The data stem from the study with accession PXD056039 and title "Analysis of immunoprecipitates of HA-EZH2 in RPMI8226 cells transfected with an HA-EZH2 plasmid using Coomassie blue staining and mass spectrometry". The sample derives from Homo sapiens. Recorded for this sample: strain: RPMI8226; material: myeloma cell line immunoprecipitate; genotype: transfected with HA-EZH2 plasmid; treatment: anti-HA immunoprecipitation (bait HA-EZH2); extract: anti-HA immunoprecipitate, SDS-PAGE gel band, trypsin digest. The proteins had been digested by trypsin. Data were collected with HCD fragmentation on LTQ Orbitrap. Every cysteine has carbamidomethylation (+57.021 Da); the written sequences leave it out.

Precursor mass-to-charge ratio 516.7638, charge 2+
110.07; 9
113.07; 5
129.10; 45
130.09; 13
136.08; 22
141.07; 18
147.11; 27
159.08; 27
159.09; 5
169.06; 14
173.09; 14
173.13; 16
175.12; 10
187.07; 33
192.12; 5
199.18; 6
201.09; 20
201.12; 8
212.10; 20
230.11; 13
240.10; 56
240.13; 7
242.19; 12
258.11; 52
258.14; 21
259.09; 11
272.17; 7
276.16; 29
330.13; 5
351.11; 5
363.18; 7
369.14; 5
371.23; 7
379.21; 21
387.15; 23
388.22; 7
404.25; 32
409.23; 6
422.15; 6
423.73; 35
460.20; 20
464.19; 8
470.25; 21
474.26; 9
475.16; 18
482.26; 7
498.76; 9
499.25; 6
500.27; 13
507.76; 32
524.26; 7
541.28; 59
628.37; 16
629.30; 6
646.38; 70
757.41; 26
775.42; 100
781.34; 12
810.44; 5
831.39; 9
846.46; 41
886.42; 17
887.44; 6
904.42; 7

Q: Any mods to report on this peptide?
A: Yes, this peptide carries formylation on the N-terminus.

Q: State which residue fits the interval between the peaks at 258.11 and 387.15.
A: The gap equals 129.04 and corresponds to glutamate (E), which has a residue mass of 129.04.

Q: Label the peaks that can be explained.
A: 147.11: y(1)+ +K, 276.16: y(2)+ +E, 404.25: y(3)+ +K, 646.38: y(5)+ +EL, 775.42: y(6)+ +E, 388.22: y(6)++, 846.46: y(7)+ +A, 423.73: y(7)++, 474.26: y(8)++ +T, 187.07: b(2)+ +(fo)-GT, 258.11: b(3)+ +A, 387.15: b(4)+ +E, 886.42: b(8)+, 129.10: y(1)-H2O+, 130.09: y(1)-NH3+, 258.14: y(2)-H2O+, 628.37: y(5)-H2O+, 757.41: y(6)-H2O+, 379.21: y(6)-H2O++, 169.06: b(2)-H2O+, 240.10: b(3)-H2O+, 369.14: b(4)-H2O+, 159.08: a(2)+, 230.11: a(3)+, 507.76: p-H2O++, 173.09: internal-TA, 201.09: internal-AE, 242.19: internal-LK, 259.09: internal-EE, 330.13: internal-AEE, 371.23: internal-ELK, 500.27: internal-EELK

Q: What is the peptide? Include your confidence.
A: (fo)-GTAEELKEK, 85% or none of these, 15%

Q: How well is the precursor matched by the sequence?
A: Since the calculated m/z is 516.7640, the error works out to -0.4 ppm.

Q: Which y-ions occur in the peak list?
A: y1, y2, y3, y5, y6, y7 and y8.

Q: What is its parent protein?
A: Histone-lysine N-methyltransferase EZH2 (EZH2, Q15910), residues 235 to 243.

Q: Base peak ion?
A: What appears at m/z 775.42 is y(6)+, namely the last 6 residues (EELKEK), charge 1+.